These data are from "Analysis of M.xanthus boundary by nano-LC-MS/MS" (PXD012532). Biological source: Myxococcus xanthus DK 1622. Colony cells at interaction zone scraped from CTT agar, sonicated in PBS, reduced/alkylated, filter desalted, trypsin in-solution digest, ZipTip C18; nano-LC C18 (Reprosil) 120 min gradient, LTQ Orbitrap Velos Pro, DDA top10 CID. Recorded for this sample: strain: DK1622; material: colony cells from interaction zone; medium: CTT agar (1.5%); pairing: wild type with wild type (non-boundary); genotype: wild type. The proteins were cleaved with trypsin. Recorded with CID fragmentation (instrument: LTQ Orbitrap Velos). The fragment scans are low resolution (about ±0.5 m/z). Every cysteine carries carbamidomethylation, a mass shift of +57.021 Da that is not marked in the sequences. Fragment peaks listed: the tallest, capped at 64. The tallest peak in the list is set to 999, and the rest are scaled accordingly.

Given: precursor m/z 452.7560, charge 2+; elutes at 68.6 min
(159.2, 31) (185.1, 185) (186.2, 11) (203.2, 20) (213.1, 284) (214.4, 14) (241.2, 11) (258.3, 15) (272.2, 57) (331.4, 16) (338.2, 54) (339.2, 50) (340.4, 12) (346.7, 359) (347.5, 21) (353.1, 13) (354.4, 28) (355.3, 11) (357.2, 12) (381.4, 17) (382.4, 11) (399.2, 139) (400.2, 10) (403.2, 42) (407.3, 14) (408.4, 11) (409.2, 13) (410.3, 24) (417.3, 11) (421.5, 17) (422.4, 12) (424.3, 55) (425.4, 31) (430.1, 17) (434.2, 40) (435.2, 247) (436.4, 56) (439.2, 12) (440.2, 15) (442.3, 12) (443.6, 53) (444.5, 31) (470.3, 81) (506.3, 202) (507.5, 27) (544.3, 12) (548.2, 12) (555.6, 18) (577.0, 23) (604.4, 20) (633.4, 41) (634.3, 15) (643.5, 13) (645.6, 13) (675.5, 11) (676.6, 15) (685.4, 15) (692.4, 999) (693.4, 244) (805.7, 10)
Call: VLWAYPR
Confidence: 99%
Alternative assignments: none
PTMs: none | Formula: C45H65N11O9 | Mass error: +0.9 ppm | Share of listed intensity explained: 78% | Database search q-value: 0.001 | Organism: Myxococcus xanthus | Neutral mass: 903.497 Da | Peptide ends: one end was not made by the enzyme | Order taken from the database: P6-R7
Assignments: 272.2 = y2; 435.2 = y3; 506.3 = y4; 692.4 = y5; 346.7 = y5²⁺; 403.2 = y6²⁺; 213.1 = b2; 399.2 = b3; 470.3 = b4; 633.4 = b5; 185.1 = a2; 159.2 = imm W; 400.2 = b3 isotope; 436.4 = y3 isotope; 507.5 = y4 isotope; 634.3 = b5 isotope; 693.4 = y5 isotope